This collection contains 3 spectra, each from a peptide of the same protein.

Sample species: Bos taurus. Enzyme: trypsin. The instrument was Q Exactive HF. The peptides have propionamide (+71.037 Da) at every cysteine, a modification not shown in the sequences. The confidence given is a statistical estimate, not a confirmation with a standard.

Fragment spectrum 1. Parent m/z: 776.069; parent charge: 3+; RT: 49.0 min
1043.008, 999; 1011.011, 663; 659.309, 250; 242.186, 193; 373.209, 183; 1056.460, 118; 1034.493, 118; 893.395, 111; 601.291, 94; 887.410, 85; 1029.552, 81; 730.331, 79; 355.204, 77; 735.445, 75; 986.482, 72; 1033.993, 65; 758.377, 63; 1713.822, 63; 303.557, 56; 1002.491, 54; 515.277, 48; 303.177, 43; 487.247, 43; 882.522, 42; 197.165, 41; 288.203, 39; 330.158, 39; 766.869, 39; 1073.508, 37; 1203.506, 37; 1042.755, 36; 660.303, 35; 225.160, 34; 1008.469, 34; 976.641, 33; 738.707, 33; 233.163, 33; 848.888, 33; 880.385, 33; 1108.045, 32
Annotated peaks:
373.209,y3+ +PEK
487.247,y4+ +N
601.291,y5+ +N
730.331,y6+ +E
893.395,y7+ +Y
1056.460,y8+ +Y
1203.506,y9+ +M[+15.9949]
1043.008,y17++
242.186,b2+ +IK
976.641,b9+
355.204,y3-H2O+
1011.011,y17-CH4SO++
1033.993,y17-H2O++
1034.493,y17-NH3++
225.160,b2-NH3+
Suggested sequence: IKPTRPIGLFM[+15.9949]YYENNPEK (secure)

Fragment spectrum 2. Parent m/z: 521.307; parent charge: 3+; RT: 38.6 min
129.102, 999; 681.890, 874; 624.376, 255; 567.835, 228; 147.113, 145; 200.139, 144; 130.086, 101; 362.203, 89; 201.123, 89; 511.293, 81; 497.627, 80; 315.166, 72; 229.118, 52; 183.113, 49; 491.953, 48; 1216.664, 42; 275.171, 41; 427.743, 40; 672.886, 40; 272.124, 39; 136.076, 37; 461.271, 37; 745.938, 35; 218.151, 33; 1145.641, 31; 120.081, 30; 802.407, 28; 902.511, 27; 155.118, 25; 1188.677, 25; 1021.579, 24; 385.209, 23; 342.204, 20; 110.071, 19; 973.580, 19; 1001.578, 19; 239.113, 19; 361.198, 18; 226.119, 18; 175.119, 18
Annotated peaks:
147.113,y1+ +K
218.151,y2+ +A
275.171,y3+ +G
362.203,y4+ +S
461.271,y5+ +V
1021.579,y9+
511.293,y9++
567.835,y10++ +L
624.376,y11++ +I
681.890,y12++ +D
745.938,y13++ +K
497.627,y13+++
200.139,b2+ +AK
315.166,b3+ +D
973.580,b8+
672.886,b12++
129.102,y1-H2O+
130.086,y1-NH3+
201.123,y2-NH3+
183.113,b2-NH3+
229.118,int DI
342.204,int DIL
136.076,immonium Y
Suggested sequence: AKDILYRLQVSGAK (secure)

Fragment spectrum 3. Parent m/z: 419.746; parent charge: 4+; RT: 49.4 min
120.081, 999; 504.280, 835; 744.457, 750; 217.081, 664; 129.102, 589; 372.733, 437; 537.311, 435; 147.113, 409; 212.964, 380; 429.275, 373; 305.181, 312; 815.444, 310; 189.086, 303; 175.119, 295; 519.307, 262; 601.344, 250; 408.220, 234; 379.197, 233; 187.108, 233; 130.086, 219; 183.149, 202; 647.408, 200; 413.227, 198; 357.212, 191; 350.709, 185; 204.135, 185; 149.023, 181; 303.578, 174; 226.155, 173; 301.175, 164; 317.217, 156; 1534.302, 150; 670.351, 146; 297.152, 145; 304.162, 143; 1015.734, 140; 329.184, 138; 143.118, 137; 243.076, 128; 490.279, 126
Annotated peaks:
147.113,y1+ +K
204.135,y2+ +G
305.181,y3+ +T
519.307,y5+ +TI
647.408,y6+ +K
744.457,y7+ +P
372.733,y7++
429.275,y8++ +L
537.311,y10++ +SE
357.212,b3+ +KVE
504.280,b4+ +F
129.102,y1-H2O+
130.086,y1-NH3+
187.108,y2-NH3+
189.086,int SE-CO
217.081,int SE
226.155,int PK
120.081,immonium F
Suggested sequence: KVEFVSELPKTITGK (secure)

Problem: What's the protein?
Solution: Acyl-coenzyme A synthetase ACSM1, mitochondrial (ACSM1, Q9BEA2).

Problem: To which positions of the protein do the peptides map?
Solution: AKDILYRLQVSGAK (147-160), IKPTRPIGLFMYYENNPEK (420-438), KVEFVSELPKTITGK (549-563).

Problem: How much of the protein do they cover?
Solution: 48 of 577 amino acid residues (8%).